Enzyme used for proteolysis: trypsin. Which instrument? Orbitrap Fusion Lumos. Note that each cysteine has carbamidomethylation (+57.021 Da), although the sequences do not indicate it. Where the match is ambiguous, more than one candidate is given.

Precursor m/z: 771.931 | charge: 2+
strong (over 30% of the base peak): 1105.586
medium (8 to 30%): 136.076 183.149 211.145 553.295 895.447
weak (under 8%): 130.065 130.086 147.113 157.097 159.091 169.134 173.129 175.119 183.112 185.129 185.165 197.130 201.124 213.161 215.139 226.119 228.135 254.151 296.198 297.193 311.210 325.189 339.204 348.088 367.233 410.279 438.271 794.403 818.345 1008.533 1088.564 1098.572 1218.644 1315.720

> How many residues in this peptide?
Number of residues: 15.

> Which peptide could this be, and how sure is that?
* VGAPIPITGVQFGMR: secure

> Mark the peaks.
157.097 b(2)+, 175.119 y(1)+, 183.149 int PI-CO, 197.130 int IT-H2O, 211.145 int PI, 215.139 int IT, 226.119 int GAP, 228.135 b(3)+, 297.193 a(4)+, 325.189 b(4)+, 339.204 int GAPI, 410.279 a(5)+, 438.271 b(5)+, 553.295 y(10)++, 794.403 y(7)+, 895.447 y(8)+, 1008.533 y(9)+, 1088.564 y(10)-NH3+, 1105.586 y(10)+, 1315.720 y(12)+

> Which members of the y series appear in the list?
y1, y7, y8, y9, y10 and y12.

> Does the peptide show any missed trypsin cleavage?
None present.